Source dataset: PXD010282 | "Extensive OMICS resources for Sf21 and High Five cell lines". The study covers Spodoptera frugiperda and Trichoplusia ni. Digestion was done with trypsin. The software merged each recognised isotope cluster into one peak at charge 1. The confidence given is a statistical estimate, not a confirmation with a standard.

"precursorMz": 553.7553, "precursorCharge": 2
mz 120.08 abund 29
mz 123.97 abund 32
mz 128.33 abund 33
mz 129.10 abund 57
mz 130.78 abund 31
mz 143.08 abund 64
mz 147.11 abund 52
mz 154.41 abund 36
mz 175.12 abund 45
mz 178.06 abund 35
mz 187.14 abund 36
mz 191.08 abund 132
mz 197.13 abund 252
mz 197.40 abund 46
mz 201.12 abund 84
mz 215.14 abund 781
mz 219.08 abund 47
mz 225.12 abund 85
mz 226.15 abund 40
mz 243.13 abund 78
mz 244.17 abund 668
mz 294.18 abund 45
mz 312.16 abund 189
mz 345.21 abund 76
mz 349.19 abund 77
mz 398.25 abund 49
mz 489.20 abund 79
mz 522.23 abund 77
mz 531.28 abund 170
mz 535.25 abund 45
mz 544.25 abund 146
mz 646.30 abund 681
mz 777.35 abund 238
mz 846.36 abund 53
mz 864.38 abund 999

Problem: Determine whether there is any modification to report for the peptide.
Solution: No, there is none to report.

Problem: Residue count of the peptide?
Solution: The peptide is 10 residues long.

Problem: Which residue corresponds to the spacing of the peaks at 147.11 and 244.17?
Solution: The residue mass of proline (P) is 97.05, which matches the gap of 97.06.

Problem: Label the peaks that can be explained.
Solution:
m/z 864.38: y8
m/z 215.14: a2
m/z 646.30: y6
m/z 244.17: y2
m/z 777.35: y7
m/z 312.16: b3-H2O
m/z 531.28: y5
m/z 191.08: int(SM-CO)
m/z 225.12: b2-H2O
m/z 201.12: int(LS)
m/z 243.13: b2
m/z 345.21: y3
m/z 129.10: y1-H2O
m/z 846.36: y8-H2O
m/z 147.11: y1
m/z 398.25: y4-H2O
m/z 219.08: int(SM)
m/z 226.15: y2-H2O

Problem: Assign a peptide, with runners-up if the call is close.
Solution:
#1 ELSMDDATPK, 0.99

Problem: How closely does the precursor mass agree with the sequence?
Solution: The m/z should be 553.7553 in theory, so the error is -0.1 ppm.